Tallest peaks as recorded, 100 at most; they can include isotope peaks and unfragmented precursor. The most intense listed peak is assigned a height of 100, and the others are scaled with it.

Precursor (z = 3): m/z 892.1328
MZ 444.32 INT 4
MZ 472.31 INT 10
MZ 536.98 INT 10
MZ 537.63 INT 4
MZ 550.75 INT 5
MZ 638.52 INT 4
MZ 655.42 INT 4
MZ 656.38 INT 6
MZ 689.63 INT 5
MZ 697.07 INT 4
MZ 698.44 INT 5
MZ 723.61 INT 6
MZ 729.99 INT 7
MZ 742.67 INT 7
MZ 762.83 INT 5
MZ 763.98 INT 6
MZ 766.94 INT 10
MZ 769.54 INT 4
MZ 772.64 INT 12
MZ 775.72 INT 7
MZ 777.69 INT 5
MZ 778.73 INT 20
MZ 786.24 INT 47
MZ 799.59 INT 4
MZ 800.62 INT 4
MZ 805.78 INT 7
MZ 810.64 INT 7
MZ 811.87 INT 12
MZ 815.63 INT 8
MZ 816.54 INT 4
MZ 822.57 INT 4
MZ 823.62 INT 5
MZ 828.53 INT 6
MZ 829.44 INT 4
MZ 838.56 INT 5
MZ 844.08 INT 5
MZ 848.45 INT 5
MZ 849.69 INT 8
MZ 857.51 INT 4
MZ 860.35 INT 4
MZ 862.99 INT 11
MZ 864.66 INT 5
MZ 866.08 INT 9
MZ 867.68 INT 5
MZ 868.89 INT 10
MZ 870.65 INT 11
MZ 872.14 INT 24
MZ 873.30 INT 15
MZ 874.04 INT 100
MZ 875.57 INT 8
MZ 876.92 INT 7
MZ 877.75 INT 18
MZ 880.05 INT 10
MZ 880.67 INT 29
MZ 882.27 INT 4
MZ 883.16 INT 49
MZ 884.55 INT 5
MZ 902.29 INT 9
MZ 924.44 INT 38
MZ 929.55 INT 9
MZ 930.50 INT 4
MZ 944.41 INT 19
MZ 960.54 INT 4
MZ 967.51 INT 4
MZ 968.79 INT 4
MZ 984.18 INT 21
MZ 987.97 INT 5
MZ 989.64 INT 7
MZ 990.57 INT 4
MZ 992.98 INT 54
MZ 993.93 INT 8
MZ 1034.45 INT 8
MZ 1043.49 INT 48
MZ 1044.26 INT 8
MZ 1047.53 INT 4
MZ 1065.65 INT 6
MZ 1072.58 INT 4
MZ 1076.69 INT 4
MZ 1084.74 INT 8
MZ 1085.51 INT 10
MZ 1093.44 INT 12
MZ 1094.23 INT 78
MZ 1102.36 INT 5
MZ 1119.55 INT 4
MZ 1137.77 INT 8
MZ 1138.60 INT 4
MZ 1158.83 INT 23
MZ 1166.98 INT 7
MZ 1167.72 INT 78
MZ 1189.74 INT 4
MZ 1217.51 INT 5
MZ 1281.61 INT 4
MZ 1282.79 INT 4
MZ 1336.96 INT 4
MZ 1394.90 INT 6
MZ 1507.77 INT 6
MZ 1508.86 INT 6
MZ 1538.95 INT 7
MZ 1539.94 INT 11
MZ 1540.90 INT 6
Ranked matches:
* AGNVFTTHTPVSAGFDRFAPELLAR (0.99)
Modifications: none
Molecular formula: C121H184N34O35
Intensity explained: 23%
Protein: Alpha-glucan phosphorylase (BAE27_13410, A0A1E7YJX5)
Position in protein: 305-329
Precursor neutral mass: 2673.377 Da
Order taken from the database: F5-T6, P10-D16, P20-E21, L22-R25
Identified fragments: 472.31: y(4); 536.98: y(9)++; 698.44: y(6); 769.54: y(7); 778.73: y(21)+++; 811.87: y(22)+++; 828.53: b(8); 829.44: b(8) M+1; 849.69: y(23)+++; 868.89: y(24)+++; 880.05: b(17)++; 924.44: y(17)++; 929.55: b(9); 930.50: b(9) M+1; 944.41: b(18)-H2O++; 992.98: y(18)++; 1043.49: y(19)++; 1072.58: y(9)

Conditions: The sample was taken from Acidithiobacillus caldus. Sample conditions: strain: DSM 8584; genome: GCF_000175575.2; setting: axenic continuous culture, 38 °C; medium: Mackintosh basal salt medium with 5 mM potassium tetrathionate, pH 2.0. Proteolytic enzyme: trypsin. Instrument: LTQ Orbitrap Elite; fragmentation: CID. MS2 resolution: low (0.5 m/z tolerance).